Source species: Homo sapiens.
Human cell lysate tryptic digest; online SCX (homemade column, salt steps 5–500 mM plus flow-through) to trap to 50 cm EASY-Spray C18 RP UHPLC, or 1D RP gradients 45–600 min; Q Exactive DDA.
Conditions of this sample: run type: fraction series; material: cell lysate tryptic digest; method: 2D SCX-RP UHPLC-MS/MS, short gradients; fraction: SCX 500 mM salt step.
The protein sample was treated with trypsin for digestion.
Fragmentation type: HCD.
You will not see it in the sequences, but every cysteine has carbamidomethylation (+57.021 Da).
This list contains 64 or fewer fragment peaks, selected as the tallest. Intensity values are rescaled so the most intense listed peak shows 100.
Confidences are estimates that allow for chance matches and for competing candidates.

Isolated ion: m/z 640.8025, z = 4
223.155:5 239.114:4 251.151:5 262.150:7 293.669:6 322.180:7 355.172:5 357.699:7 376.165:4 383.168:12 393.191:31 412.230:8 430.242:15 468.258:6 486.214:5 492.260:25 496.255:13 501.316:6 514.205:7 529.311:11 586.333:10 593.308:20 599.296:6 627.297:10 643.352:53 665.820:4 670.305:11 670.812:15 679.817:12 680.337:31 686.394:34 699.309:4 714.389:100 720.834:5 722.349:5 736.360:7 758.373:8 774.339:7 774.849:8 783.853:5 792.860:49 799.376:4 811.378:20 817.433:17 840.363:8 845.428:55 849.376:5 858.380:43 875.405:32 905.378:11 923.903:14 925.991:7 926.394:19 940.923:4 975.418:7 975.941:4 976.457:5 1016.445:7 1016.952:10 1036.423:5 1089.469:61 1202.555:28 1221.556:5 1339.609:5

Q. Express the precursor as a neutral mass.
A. 2559.181 Da [(m/z − 1.00728) × 4].

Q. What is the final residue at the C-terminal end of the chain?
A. Arginine [R].

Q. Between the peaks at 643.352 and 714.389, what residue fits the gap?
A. The gap equals 71.037 and corresponds to alanine (A), which has a residue mass of 71.037.

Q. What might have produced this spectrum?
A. RTATVGGAMMGSTHIYDMSTVMSR (confidence 99%)

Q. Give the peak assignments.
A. [(223.16, "int(HI-CO)"), (239.11, "int(TH)"), (251.15, "int(HI)"), (262.15, "y2"), (293.67, "b6²⁺"), (322.18, "b7²⁺"), (357.70, "b8²⁺"), (376.17, "y3-NH3"), (383.17, "int(GSTH)"), (393.19, "y3"), (412.23, "b4-H2O"), (430.24, "b4"), (492.26, "y4"), (501.32, "a5"), (529.31, "b5"), (586.33, "b6"), (593.31, "y5"), (643.35, "b7"), (670.31, "y11²⁺"), (670.81, "b14-H2O²⁺"), (679.82, "b14²⁺"), (680.34, "y6"), (686.39, "a8"), (714.39, "b8"), (720.83, "y12²⁺"), (736.36, "b15²⁺"), (783.85, "y14-H2O²⁺"), (792.86, "y14²⁺"), (811.38, "y7"), (817.43, "a9"), (845.43, "b9"), (849.38, "y15-H2O²⁺"), (858.38, "y15²⁺"), (875.41, "b17²⁺"), (923.90, "y16²⁺"), (940.92, "b18²⁺"), (1016.45, "y19²⁺"), (1016.95, "y19²⁺+i"), (1089.47, "y9"), (1202.56, "y10"), (1221.56, "b13"), (1339.61, "y11")]